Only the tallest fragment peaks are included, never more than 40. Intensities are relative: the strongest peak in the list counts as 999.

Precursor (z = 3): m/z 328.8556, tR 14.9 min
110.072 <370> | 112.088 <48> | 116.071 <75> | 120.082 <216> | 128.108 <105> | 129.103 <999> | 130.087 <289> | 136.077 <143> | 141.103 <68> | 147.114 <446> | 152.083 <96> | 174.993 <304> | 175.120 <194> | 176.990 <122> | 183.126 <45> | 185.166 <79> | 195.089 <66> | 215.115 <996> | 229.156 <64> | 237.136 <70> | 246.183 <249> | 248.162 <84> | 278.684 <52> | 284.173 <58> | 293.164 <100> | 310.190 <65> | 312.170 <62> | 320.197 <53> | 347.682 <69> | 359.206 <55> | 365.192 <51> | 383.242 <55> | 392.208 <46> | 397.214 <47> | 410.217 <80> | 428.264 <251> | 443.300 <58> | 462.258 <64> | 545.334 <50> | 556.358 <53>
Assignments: 129.103 (y1-H2O), 147.114 (y1), 110.072 (Imm-H), 130.087 (y1-NH3), 246.183 (y2), 410.217 (b3), 462.258 (y4), 229.156 (y2-NH3), 392.208 (b3-H2O)
Assignment: SK(cam)HITDVK, low, 40%; alternatively SKH(cam)ITDVK, very low, 30%
The peaks do not settle the modification site.
Neutral mass: 983.545 Da

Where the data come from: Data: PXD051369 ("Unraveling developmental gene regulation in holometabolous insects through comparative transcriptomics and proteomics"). Organism of origin: Bombyx mori. The protease used was trypsin. How were the spectra acquired? On Orbitrap Exploris 480, using HCD.